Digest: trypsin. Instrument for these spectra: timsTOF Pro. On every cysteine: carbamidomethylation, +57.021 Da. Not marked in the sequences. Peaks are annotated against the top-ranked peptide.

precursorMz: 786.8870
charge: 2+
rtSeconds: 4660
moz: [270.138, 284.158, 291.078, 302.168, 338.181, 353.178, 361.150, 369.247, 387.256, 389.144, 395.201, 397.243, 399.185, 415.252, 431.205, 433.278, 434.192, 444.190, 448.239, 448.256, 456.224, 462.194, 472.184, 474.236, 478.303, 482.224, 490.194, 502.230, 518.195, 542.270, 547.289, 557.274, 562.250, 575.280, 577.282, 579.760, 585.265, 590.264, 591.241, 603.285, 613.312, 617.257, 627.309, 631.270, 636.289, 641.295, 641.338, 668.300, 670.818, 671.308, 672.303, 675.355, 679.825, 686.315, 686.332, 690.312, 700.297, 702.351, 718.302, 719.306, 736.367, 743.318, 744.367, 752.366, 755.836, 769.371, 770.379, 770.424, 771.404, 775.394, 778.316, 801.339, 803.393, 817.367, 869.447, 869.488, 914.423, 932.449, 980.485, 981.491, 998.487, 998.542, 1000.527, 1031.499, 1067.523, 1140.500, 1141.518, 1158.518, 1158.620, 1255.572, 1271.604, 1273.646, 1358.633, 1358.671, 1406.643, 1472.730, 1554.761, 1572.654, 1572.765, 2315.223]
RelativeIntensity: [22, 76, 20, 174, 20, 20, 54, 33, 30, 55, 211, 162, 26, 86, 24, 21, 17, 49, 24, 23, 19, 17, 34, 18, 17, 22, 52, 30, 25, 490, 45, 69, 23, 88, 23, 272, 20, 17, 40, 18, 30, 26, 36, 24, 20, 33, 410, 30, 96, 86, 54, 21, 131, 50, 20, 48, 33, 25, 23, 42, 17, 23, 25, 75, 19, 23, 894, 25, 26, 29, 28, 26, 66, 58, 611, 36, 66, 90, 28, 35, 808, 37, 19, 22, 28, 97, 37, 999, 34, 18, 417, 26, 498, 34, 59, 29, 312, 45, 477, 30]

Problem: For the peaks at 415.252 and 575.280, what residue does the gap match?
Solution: It works out to 160.028, which fits cysteine (C) with carbamidomethylation (residue mass 160.031).

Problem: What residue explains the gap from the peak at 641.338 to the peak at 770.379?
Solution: The two peaks differ by 129.041; this matches glutamate (E), residue mass 129.043.

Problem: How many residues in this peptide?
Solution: A total of 13 residues.

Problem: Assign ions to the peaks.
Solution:
338.18: y2
395.20: y3
542.27: y4
641.34: y5
770.38: y6
869.45: y7
998.49: y8
1158.52: y9
579.76: y9++
1271.60: y10
1358.63: y11
679.83: y11++
736.37: y12++
302.17: b3
415.25: b4
575.28: b5
803.39: b7
1031.50: b9
752.37: y6-H2O
980.49: y8-H2O
1140.50: y9-H2O
670.82: y11-H2O++
671.31: y11-NH3++
284.16: b3-H2O
397.24: b4-H2O
557.27: b5-H2O
686.32: b6-H2O
914.42: b8-H2O
387.26: a4
547.29: a5
775.39: a7
1572.77: prec
361.15: SLC internal
389.14: CEV internal
474.24: LSLC internal
490.19: SLCE internal
502.23: LCEV internal
981.49: y8-H2O isotope

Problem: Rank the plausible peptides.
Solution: TLSLCEVEVFGYR (very strong, 99%)